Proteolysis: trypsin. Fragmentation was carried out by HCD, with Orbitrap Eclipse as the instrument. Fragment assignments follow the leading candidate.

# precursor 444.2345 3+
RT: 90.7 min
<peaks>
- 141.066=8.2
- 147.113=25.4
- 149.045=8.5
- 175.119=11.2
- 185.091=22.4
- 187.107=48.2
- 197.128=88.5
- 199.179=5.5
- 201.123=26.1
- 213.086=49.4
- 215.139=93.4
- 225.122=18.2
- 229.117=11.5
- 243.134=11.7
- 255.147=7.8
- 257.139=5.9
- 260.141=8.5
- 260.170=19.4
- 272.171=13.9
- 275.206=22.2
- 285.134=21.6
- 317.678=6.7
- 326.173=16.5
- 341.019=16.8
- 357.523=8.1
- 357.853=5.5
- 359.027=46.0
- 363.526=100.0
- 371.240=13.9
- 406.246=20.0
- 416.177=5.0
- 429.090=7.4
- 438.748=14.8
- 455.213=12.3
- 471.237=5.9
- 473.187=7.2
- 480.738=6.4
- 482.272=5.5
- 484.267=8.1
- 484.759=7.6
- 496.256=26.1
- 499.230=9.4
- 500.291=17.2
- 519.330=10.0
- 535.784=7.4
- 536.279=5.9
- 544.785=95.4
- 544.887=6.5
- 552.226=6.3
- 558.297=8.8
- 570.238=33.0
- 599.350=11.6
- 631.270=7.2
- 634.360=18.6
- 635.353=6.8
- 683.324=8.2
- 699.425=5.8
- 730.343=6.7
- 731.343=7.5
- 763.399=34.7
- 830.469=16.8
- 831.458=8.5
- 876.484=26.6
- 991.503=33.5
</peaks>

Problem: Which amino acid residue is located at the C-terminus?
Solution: Residue: lysine (K).

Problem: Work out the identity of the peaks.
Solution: y1+ +K 147.113, y2+ +K 275.206, y3+ +M 406.246, y4+ +L 519.330, y4++ 260.170, y5+ +D 634.360, y5++ 317.678, y6+ +E 763.399, y7+ +L 876.484, y7++ 438.748, y8+ +D 991.503, y8++ 496.256, y9++ +P 544.785, y9+++ 363.526, b2+ +EL 243.134, b4+ +PD 455.213, y9-H2O++ 535.784, y9-NH3++ 536.279, b2-H2O+ 225.122, a2+ 215.139, internal LPD 326.173, internal DLED 473.187, internal PDLED 570.238, internal PDLEDL 683.324

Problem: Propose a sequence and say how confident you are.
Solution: ELPDLEDLMKK
Confidence: 99%